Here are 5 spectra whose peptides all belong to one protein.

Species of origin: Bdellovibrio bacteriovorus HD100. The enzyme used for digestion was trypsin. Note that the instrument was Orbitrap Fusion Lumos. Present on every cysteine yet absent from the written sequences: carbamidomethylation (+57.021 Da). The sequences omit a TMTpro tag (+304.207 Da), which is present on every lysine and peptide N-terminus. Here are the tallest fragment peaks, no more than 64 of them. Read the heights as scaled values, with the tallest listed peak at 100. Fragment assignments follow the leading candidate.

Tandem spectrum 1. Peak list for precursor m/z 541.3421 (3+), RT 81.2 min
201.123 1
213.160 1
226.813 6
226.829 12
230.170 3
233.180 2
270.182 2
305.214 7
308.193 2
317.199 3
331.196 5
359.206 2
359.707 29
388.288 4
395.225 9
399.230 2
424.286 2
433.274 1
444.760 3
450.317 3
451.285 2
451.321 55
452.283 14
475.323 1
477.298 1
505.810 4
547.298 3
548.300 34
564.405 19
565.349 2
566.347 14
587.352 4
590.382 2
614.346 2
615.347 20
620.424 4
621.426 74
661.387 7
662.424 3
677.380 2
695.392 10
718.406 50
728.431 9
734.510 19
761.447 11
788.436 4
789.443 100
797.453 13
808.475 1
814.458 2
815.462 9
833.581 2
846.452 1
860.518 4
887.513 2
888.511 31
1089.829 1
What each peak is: 213.160 is internal VI, 270.182 is internal VIG, 305.214 is whole tag, 433.274 is b(2), 451.321 is y(1), 548.300 is b(3), 564.405 is y(2), 621.426 is y(3), 661.387 is b(4), 718.406 is b(5), 734.510 is y(4), 761.447 is a(6), 789.443 is b(6), 833.581 is y(5), 860.518 is a(7), 888.511 is b(7)
Candidates:
- AGDIGAVIGLK 99%

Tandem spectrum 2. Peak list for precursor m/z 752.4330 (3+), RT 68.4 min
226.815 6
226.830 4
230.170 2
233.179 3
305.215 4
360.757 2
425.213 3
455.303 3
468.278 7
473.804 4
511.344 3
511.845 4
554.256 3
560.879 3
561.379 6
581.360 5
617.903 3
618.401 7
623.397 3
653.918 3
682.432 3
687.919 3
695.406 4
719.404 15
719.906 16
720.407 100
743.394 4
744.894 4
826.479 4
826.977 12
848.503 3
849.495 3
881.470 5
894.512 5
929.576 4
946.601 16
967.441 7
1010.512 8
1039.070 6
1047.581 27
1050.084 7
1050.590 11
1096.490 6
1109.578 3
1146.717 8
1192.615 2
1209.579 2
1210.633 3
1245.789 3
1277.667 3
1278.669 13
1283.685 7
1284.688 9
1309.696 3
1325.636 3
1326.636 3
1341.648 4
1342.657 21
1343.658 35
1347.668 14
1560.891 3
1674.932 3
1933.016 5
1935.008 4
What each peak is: 305.215 is whole tag, 360.757 is y(3)(2+), 468.278 is b(1), 473.804 is y(5)(2+), 581.360 is b(2), 623.397 is y(8)(2+), 687.919 is y(9)(2+), 695.406 is b(3), 881.470 is b(5), 894.512 is y(13)(2+), 929.576 is y(5)-NH3, 946.601 is y(5), 1010.512 is b(6), 1109.578 is b(7), 1146.717 is y(7), 1192.615 is b(8)-H2O, 1210.633 is b(8), 1245.789 is y(8), 1309.696 is b(9), 1560.891 is y(11), 1674.932 is y(12)
Candidates:
- YLNGEEVTVPELKR 99%
Further peaks fit a co-eluting peptide: KATIVNAGSSDFLEGEQVEYSR, 4+, precursor 752.90. Ions: 425.213 is y(3), 554.256 is y(4), 1096.490 is y(9), 1209.579 is y(10)

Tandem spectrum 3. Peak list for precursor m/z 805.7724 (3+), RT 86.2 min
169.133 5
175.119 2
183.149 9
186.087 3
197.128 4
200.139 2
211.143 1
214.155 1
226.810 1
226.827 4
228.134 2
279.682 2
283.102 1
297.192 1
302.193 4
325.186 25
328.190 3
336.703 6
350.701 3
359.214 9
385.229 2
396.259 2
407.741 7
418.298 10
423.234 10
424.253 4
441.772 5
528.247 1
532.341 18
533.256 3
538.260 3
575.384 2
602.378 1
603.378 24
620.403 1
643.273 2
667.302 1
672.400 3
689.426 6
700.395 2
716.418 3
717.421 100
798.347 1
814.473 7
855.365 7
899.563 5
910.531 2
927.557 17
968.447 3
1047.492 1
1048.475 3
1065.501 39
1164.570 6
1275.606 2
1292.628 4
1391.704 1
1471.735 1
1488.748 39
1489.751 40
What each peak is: 169.133 is internal PV-CO, 175.119 is y(1), 183.149 is internal PI-CO, 186.087 is internal NA, 197.128 is internal PV, 200.139 is internal VQ-CO, 211.143 is internal PI, 228.134 is internal VQ, 325.186 is internal NPI, 418.298 is b(1), 423.234 is y(3), 424.253 is internal PVQV, 528.247 is internal PIGME, 532.341 is b(2), 533.256 is y(9)(2+), 538.260 is y(4), 575.384 is a(3), 603.378 is b(3), 643.273 is internal PIGMED, 667.302 is y(5), 689.426 is a(4), 700.395 is b(4)-NH3, 717.421 is b(4), 798.347 is y(6), 814.473 is b(5), 855.365 is y(7), 899.563 is a(6), 910.531 is b(6)-NH3, 927.557 is b(6), 968.447 is y(8), 1047.492 is y(9)-H2O, 1048.475 is y(9)-NH3, 1065.501 is y(9), 1164.570 is y(10), 1275.606 is y(11)-NH3, 1292.628 is y(11), 1391.704 is y(12), 1471.735 is y(13)-NH3, 1488.748 is y(13), 1489.751 is y(13)+i
Candidates:
- LNANPIPVQVPIGMEDTFR 99%

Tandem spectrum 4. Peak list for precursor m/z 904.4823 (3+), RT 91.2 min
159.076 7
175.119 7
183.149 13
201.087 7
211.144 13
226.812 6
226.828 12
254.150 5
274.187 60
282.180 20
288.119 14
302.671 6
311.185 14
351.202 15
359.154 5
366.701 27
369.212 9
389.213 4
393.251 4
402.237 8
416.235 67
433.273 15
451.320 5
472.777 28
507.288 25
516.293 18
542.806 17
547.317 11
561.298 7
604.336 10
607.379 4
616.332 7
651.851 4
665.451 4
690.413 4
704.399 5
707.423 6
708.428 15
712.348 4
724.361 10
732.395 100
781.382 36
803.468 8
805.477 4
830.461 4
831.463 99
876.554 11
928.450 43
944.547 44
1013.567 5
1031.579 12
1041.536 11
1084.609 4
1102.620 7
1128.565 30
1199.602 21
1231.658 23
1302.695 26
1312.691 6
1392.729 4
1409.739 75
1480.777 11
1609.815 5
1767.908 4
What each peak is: 159.076 is internal SA, 175.119 is y(1), 183.149 is internal PL-CO, 201.087 is internal AE, 211.144 is internal PL, 274.187 is y(2), 282.180 is internal APL, 288.119 is internal SAE, 359.154 is internal SAEA, 369.212 is internal PLAS, 389.213 is y(3), 433.273 is b(1), 547.317 is b(3), 561.298 is y(5), 604.336 is b(4), 704.399 is a(5), 724.361 is y(6), 732.395 is b(5), 781.382 is y(7), 803.468 is a(6), 831.463 is b(6), 928.450 is y(8), 944.547 is b(7), 1013.567 is b(8)-H2O, 1031.579 is b(8), 1041.536 is y(9), 1084.609 is b(9)-H2O, 1102.620 is b(9), 1128.565 is y(10), 1199.602 is y(11), 1231.658 is b(10), 1302.695 is b(11), 1312.691 is y(12), 1409.739 is y(13), 1480.777 is y(14), 1609.815 is y(15)
Candidates:
- QGGGQVISAEAPLASLFGYATDVR 99%

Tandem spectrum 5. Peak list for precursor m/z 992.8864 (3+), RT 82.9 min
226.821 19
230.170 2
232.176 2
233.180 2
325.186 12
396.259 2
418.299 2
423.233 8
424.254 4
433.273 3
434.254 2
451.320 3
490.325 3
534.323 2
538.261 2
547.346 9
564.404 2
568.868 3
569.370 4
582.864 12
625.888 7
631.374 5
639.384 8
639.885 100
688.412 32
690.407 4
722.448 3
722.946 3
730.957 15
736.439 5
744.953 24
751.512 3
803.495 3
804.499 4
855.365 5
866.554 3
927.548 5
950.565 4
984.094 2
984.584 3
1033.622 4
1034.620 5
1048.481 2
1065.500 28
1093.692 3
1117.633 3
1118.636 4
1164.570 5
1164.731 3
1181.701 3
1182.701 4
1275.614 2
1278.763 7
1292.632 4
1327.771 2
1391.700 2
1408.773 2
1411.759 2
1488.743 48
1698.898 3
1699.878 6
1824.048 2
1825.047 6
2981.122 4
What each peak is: 325.186 is internal NPI, 423.233 is y(3), 424.254 is internal PVQV, 434.254 is b(1), 490.325 is b(3)(2+), 538.261 is y(4), 547.346 is b(4)(2+), 582.864 is b(5)(2+), 631.374 is b(6)-NH3(2+), 639.885 is b(6)(2+), 688.412 is b(7)(2+), 736.439 is b(8)-NH3(2+), 744.953 is b(8)(2+), 855.365 is y(7), 866.554 is b(2), 1048.481 is y(9)-NH3, 1065.500 is y(9), 1093.692 is b(4), 1164.570 is y(10), 1164.731 is b(5), 1278.763 is b(6), 1292.632 is y(11), 1391.700 is y(12), 1488.743 is y(13), 1698.898 is y(15)
Candidates:
- EKLNANPIPVQVPIGMEDTFR 99%
Further peaks fit a co-eluting peptide: QTGVIFPADSVKL, 2+, precursor 992.09. Ions: 534.323 is b(2), 564.404 is y(2), 690.407 is b(4), 803.495 is b(5), 950.565 is b(6), 1033.622 is y(7)

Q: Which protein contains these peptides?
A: Elongation factor G 1 (fusA1, Q6MJ13).

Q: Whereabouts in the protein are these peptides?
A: EKLNANPIPVQVPIGMEDTFR (158-178), LNANPIPVQVPIGMEDTFR (160-178), YLNGEEVTVPELKR (235-248), AGDIGAVIGLK (377-387), QGGGQVISAEAPLASLFGYATDVR (644-667).

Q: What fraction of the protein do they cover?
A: 70 of 701 residues; coverage 10%.